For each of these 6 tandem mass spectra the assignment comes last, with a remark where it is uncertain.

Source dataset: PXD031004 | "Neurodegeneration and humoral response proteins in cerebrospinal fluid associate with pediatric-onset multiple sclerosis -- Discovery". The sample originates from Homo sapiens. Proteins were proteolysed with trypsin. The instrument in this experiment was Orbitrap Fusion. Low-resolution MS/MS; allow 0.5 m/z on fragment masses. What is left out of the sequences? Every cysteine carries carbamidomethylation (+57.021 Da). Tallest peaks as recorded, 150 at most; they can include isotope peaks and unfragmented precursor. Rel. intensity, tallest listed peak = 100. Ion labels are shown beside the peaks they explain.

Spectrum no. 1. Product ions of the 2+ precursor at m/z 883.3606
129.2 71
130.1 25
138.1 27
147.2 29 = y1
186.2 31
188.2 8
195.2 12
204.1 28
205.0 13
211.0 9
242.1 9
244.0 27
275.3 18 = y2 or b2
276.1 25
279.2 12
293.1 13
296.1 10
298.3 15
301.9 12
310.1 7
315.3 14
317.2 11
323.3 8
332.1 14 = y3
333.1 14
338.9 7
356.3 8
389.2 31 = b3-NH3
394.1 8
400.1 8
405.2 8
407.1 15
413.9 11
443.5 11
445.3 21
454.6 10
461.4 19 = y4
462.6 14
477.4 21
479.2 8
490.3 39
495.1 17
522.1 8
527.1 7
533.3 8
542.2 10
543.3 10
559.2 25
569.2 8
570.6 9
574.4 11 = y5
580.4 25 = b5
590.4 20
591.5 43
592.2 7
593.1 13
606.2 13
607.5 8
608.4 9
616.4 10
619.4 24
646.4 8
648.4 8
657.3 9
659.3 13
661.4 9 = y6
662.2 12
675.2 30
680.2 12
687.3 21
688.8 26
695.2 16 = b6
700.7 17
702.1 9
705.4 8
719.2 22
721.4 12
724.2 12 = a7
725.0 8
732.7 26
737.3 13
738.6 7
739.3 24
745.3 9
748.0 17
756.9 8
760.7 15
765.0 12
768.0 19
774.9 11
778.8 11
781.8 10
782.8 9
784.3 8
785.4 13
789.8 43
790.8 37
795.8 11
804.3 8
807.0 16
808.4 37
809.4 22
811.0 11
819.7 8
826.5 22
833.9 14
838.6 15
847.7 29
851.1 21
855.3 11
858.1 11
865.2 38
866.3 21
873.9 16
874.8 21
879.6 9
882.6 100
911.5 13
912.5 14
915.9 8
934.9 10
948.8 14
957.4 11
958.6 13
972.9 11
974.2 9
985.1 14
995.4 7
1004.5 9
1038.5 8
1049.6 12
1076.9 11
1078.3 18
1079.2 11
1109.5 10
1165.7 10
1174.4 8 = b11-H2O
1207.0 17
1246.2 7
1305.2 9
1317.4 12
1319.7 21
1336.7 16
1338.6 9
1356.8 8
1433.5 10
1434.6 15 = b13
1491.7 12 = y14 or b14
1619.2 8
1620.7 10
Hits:
* CNMSSDGSEHSLEGQK (90%)
Elemental formula: C67H108N22O30S2; Mass error: +1.3 ppm; Intensity explained: 9%; Backbone bonds with an ion: 7 of 15; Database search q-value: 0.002; Observed mass: 1764.707 Da

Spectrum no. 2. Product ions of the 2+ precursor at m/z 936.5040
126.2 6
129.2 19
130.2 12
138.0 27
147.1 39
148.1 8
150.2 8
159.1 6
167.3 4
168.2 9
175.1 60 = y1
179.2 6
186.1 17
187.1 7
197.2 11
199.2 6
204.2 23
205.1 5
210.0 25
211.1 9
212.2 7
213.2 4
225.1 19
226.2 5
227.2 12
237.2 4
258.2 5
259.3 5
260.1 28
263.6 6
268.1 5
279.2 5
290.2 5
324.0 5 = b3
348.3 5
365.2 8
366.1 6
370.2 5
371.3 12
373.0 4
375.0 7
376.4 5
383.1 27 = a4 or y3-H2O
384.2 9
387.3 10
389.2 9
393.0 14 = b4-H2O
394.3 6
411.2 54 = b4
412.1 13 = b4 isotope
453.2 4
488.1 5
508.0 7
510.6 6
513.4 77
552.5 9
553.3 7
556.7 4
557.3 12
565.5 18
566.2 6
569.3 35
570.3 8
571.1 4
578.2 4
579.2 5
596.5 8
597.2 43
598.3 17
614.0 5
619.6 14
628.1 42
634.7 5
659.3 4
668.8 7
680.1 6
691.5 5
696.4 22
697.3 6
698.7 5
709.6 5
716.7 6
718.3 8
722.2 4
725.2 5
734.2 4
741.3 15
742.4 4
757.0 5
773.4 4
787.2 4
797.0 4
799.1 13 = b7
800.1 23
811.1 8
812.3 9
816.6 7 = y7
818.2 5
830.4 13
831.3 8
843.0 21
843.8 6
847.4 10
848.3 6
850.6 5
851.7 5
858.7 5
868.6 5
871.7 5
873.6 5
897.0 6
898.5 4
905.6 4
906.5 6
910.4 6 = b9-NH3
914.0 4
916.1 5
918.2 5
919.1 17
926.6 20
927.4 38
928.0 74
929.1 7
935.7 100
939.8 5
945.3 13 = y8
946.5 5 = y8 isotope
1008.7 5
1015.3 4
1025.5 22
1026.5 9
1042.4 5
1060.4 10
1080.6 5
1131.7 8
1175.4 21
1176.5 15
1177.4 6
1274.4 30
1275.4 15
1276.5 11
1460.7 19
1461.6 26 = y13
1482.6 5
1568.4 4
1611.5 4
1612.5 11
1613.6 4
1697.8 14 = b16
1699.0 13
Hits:
* HEGSFIQGAEKSISLIR (85%)
Elemental formula: C82H134N24O26; Mass error: +1.8 ppm; Intensity explained: 14%; Backbone bonds with an ion: 6 of 16; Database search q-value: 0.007; Observed mass: 1870.993 Da

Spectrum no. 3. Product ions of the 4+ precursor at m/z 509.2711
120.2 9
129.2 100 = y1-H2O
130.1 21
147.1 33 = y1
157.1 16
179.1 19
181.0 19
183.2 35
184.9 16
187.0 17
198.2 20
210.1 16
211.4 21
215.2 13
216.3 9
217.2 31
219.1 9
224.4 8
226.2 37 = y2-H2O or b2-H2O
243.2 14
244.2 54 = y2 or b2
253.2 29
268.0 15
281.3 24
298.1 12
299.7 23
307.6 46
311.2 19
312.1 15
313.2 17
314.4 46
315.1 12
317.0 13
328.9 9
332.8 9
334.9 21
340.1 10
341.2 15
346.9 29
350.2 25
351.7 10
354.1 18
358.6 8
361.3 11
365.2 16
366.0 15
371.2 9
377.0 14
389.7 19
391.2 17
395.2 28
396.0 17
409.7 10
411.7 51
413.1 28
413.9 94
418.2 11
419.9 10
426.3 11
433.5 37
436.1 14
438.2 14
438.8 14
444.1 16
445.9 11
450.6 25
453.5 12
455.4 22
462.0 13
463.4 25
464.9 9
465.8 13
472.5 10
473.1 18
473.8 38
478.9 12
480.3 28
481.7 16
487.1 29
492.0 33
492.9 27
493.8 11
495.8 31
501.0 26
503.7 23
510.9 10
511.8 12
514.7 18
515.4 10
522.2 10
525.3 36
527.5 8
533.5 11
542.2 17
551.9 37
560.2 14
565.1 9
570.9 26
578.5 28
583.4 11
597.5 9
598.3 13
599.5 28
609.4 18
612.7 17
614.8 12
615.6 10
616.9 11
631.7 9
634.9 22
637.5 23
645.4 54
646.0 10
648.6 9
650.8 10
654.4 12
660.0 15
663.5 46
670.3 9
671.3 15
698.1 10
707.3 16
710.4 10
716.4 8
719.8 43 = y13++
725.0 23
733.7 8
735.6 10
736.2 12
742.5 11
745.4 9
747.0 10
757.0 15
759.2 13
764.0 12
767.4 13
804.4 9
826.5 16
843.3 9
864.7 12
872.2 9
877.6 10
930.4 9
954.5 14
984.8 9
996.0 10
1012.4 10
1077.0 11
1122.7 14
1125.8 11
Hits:
* KDHSKPISNPSDNKELPK (99%)
Elemental formula: C87H144N26O30; Mass error: +0.6 ppm; Intensity explained: 9%; Backbone bonds with an ion: 2 of 17; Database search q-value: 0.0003; Observed mass: 2033.055 Da

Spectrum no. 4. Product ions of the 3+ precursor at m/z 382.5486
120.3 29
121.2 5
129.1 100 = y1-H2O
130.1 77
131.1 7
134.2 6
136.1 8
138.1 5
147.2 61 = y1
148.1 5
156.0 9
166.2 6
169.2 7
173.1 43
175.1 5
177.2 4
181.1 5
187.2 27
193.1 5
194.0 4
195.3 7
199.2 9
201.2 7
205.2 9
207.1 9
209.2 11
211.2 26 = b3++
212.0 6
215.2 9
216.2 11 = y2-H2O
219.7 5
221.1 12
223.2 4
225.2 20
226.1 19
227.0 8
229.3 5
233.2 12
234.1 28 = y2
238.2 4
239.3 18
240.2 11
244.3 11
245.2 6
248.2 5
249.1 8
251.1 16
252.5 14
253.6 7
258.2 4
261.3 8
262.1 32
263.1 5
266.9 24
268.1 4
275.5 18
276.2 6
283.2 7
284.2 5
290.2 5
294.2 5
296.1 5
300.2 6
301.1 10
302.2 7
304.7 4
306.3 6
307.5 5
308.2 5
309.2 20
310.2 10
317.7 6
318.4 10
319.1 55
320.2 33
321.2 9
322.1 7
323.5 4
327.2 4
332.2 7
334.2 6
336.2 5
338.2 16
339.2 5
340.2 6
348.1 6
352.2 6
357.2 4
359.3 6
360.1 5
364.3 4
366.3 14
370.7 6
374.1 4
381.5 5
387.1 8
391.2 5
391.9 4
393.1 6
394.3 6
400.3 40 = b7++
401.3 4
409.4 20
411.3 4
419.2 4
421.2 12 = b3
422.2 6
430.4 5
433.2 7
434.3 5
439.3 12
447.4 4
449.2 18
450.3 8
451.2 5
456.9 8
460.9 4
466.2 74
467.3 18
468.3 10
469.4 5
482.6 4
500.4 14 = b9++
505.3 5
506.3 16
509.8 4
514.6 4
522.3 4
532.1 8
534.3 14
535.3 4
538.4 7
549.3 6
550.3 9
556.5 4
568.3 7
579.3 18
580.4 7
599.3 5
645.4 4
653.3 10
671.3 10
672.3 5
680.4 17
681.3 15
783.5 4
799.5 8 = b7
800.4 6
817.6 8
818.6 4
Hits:
* YEKAIGHLSK (75%)
Observed mass: 1144.624 Da

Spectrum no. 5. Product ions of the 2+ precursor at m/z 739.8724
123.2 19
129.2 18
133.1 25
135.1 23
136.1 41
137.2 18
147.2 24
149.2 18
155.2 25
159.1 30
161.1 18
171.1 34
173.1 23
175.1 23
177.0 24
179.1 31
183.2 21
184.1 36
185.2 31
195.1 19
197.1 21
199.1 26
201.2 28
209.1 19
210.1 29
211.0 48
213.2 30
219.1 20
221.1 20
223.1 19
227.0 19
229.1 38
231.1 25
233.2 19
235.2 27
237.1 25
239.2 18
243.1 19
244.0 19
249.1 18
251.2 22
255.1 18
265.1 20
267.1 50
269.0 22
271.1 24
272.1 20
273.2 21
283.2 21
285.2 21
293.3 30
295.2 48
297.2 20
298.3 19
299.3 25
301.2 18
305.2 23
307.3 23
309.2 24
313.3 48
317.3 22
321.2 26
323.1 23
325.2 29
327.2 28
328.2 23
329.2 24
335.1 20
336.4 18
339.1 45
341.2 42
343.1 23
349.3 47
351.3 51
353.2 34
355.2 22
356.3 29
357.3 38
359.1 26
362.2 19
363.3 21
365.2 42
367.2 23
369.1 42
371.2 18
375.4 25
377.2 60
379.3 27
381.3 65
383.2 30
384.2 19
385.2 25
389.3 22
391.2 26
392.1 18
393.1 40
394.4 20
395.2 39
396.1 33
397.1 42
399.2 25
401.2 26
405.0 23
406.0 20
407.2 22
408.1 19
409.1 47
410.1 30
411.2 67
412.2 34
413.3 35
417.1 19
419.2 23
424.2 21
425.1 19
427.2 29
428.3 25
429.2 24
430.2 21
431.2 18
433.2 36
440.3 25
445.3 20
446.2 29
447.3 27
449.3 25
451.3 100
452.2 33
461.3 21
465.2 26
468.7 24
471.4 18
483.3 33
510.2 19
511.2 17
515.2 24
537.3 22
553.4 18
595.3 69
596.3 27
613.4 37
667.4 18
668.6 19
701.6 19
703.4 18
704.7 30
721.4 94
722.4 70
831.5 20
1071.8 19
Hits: not identified
Observed mass: 1477.730 Da

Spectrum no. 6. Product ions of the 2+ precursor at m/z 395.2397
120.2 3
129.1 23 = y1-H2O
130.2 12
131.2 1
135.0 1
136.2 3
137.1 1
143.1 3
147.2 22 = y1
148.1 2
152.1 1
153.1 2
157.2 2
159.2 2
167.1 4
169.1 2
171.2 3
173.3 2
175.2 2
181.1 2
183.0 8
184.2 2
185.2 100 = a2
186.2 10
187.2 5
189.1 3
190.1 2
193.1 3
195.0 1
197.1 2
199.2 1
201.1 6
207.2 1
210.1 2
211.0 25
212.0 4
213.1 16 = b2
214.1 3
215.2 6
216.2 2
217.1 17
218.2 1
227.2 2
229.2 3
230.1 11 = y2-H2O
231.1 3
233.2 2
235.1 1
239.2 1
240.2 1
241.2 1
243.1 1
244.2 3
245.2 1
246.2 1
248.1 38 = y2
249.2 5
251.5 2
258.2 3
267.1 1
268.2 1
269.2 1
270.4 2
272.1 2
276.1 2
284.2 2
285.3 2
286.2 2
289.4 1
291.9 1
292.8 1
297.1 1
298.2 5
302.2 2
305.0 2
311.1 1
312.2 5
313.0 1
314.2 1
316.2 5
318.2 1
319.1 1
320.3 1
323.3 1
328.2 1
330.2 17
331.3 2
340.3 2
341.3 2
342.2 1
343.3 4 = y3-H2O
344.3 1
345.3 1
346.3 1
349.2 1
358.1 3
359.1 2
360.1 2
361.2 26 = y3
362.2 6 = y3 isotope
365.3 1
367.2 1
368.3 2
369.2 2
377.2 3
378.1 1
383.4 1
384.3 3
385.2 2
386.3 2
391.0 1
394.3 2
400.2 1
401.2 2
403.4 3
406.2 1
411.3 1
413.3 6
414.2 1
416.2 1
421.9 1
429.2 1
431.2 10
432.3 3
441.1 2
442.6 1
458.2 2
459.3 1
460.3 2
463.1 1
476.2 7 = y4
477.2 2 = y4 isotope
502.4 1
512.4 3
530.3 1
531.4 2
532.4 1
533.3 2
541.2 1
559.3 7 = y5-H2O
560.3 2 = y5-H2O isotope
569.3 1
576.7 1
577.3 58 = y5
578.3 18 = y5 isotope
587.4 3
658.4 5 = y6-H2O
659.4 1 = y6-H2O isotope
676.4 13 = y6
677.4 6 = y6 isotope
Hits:
* LVTDLTK (95%)
Elemental formula: C35H64N8O12; Mass error: +0.6 ppm; Intensity explained: 51%; Backbone bonds with an ion: 6 of 6; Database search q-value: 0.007; Observed mass: 788.465 Da